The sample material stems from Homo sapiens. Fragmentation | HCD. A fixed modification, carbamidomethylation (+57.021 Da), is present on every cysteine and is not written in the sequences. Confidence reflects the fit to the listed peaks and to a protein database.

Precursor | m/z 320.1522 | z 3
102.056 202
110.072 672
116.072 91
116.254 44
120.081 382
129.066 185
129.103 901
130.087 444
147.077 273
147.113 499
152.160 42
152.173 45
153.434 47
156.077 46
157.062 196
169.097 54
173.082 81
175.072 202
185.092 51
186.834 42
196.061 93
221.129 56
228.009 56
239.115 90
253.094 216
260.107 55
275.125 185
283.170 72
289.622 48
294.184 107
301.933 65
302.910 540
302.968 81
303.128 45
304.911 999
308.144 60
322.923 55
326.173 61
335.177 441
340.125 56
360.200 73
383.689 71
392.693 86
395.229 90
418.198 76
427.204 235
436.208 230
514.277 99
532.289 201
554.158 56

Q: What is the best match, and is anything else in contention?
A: SSDHHTFK [99%]

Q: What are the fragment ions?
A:
110.072	Imm-H
120.081	Imm-F
129.103	y1-H2O
130.087	y1-NH3
147.077	a2
147.113	y1
157.062	b2-H2O
175.072	b2
239.115	internal HT
253.094	internal DH
275.125	internal HH
294.184	y2
326.173	y5-H2O^2
335.177	y5^2
340.125	internal SDH
383.689	y6-H2O^2
392.693	y6^2
395.229	y3
427.204	y7-H2O^2
436.208	y7^2
514.277	y4-H2O
532.289	y4

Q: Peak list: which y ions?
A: y1, y2, y3, y4, y5, y6 and y7.